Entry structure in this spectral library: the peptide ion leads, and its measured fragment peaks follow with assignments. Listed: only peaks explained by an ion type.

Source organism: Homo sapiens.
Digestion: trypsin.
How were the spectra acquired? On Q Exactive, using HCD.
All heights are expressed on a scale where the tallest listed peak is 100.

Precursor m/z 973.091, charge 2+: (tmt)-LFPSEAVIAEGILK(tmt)
m/z 102.055 intensidad 4.4 imm E; m/z 120.080 intensidad 9.4 imm F; m/z 185.091 intensidad 4.2 int. PS; m/z 230.169 intensidad 100.0 whole tag; m/z 296.122 intensidad 4.4 int. PSE-H2O; m/z 314.133 intensidad 6.7 int. PSE; m/z 315.258 intensidad 40.0 a1; m/z 343.253 intensidad 97.6 b1;
m/z 376.274 intensidad 56.7 y1; m/z 385.170 intensidad 23.2 int. PSEA; m/z 462.326 intensidad 24.3 a2; m/z 484.238 intensidad 14.0 int. PSEAV; m/z 489.357 intensidad 33.2 y2; m/z 490.321 intensidad 75.2 b2; m/z 597.321 intensidad 6.8 int. PSEAVI; m/z 602.442 intensidad 7.2 y3;
m/z 659.463 intensidad 34.7 y4; m/z 674.404 intensidad 6.0 b4; m/z 775.452 intensidad 6.7 a5; m/z 788.504 intensidad 14.9 y5; m/z 803.447 intensidad 22.2 b5; m/z 859.541 intensidad 32.8 y6; m/z 874.483 intensidad 25.6 b6; m/z 1071.696 intensidad 7.9 y8;
m/z 1086.635 intensidad 16.9 b8; m/z 1142.731 intensidad 10.1 y9; m/z 1157.671 intensidad 9.4 b9; m/z 1286.716 intensidad 8.0 b10; m/z 1343.734 intensidad 9.1 b11; m/z 1358.812 intensidad 4.0 y11; m/z 1455.855 intensidad 29.3 y12; m/z 1602.930 intensidad 7.6 y13
Reliability: almost certain, 99%

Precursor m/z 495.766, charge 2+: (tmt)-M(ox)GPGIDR
m/z 112.087 intensidad 6.5 imm R-NH3; m/z 157.108 intensidad 1.1 y1-H2O; m/z 158.092 intensidad 7.7 y1-NH3; m/z 175.118 intensidad 45.3 y1; m/z 212.102 intensidad 1.7 int. GPG; m/z 230.169 intensidad 11.1 whole tag; m/z 273.118 intensidad 5.9 y2-NH3; m/z 290.145 intensidad 1.3 y2;
m/z 370.227 intensidad 4.4 b2-CH4SO; m/z 463.766 intensidad 100.0 precursor-CH4SO++; m/z 524.302 intensidad 12.0 b4-CH4SO; m/z 557.304 intensidad 3.4 y5; m/z 597.298 intensidad 2.0 y6-NH3; m/z 614.324 intensidad 14.5 y6; m/z 637.386 intensidad 4.3 b5-CH4SO; m/z 752.415 intensidad 12.0 b6-CH4SO
Reliability: almost certain, 99%

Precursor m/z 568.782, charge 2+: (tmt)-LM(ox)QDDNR
m/z 101.071 intensidad 4.1 imm Q; m/z 112.087 intensidad 10.4 imm R-NH3; m/z 158.092 intensidad 8.2 y1-NH3; m/z 175.119 intensidad 29.5 y1; m/z 230.169 intensidad 41.8 whole tag; m/z 272.135 intensidad 22.6 y2-NH3; m/z 289.161 intensidad 100.0 y2; m/z 315.259 intensidad 19.7 a1;
m/z 343.254 intensidad 15.7 b1; m/z 387.160 intensidad 3.5 y3-NH3; m/z 404.188 intensidad 17.4 y3; m/z 426.290 intensidad 8.9 b2-CH4SO; m/z 490.289 intensidad 3.4 b2; m/z 536.782 intensidad 59.5 precursor-CH4SO++; m/z 554.348 intensidad 6.2 b3-CH4SO; m/z 630.245 intensidad 4.2 y5-NH3;
m/z 647.272 intensidad 3.0 y5; m/z 669.375 intensidad 18.5 b4-CH4SO; m/z 730.314 intensidad 7.3 y6-CH4SO; m/z 784.403 intensidad 32.8 b5-CH4SO; m/z 848.398 intensidad 3.1 b5
Reliability: almost certain, 99%

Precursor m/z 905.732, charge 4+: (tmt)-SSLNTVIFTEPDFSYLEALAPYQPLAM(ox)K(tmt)
m/z 101.071 intensidad 12.7 imm Q; m/z 102.055 intensidad 8.4 imm E; m/z 120.081 intensidad 65.4 imm F; m/z 136.075 intensidad 36.1 imm Y; m/z 183.149 intensidad 11.8 int. PL-CO; m/z 211.143 intensidad 6.7 int. PL; m/z 213.086 intensidad 24.5 int. PD; m/z 230.169 intensidad 26.3 whole tag;
m/z 233.128 intensidad 24.9 int. PY-CO; m/z 243.133 intensidad 8.6 int. LE; m/z 261.123 intensidad 19.5 int. PY; m/z 314.170 intensidad 7.5 int. LEA; m/z 332.159 intensidad 10.0 int. APY; m/z 360.154 intensidad 22.4 int. PDF; m/z 376.275 intensidad 41.3 y1; m/z 389.181 intensidad 28.0 int. PYQ;
m/z 402.745 intensidad 11.1 y5++; m/z 447.186 intensidad 9.7 int. PDFS; m/z 459.312 intensidad 15.5 y2-CH4SO; m/z 517.318 intensidad 12.6 b3; m/z 523.311 intensidad 11.9 y2; m/z 530.349 intensidad 20.4 y3-CH4SO; m/z 594.347 intensidad 17.0 y3; m/z 596.833 intensidad 6.6 y8++;
m/z 631.359 intensidad 27.7 b4; m/z 643.434 intensidad 6.2 y4-CH4SO; m/z 704.411 intensidad 9.4 a5; m/z 714.397 intensidad 26.8 b5-H2O; m/z 723.334 intensidad 6.8 int. PDFSYL; m/z 732.407 intensidad 76.5 b5; m/z 740.485 intensidad 61.7 y5-CH4SO; m/z 803.482 intensidad 12.5 a6;
m/z 804.483 intensidad 56.7 y5; m/z 813.461 intensidad 6.7 b6-H2O; m/z 831.475 intensidad 100.0 b6; m/z 944.559 intensidad 55.8 b7; m/z 1091.627 intensidad 10.7 b8; m/z 1128.659 intensidad 37.0 y8-CH4SO; m/z 1199.691 intensidad 6.9 y9-CH4SO; m/z 1263.690 intensidad 7.8 y9;
m/z 1321.717 intensidad 13.7 b10
Reliability: almost certain, 99%

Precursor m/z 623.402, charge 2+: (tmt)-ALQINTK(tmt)
m/z 101.071 intensidad 7.3 imm Q; m/z 230.169 intensidad 100.0 whole tag; m/z 242.150 intensidad 6.5 int. LQ; m/z 273.212 intensidad 15.0 a1; m/z 301.206 intensidad 33.6 b1; m/z 358.266 intensidad 1.7 y1-H2O; m/z 376.275 intensidad 28.7 y1; m/z 386.296 intensidad 9.4 a2;
m/z 414.291 intensidad 23.1 b2; m/z 477.324 intensidad 12.5 y2; m/z 514.354 intensidad 6.2 a3; m/z 542.350 intensidad 42.5 b3; m/z 573.358 intensidad 2.1 y3-H2O; m/z 574.341 intensidad 2.1 y3-NH3; m/z 591.367 intensidad 34.3 y3; m/z 614.392 intensidad 4.0 precursor-H2O++;
m/z 614.891 intensidad 6.3 precursor-NH3++; m/z 627.439 intensidad 4.2 a4; m/z 655.434 intensidad 13.6 b4; m/z 704.449 intensidad 21.6 y4; m/z 769.478 intensidad 11.8 b5; m/z 815.484 intensidad 2.0 y5-NH3; m/z 832.508 intensidad 11.2 y5; m/z 870.522 intensidad 6.4 b6;
m/z 945.595 intensidad 9.1 y6
Reliability: almost certain, 99%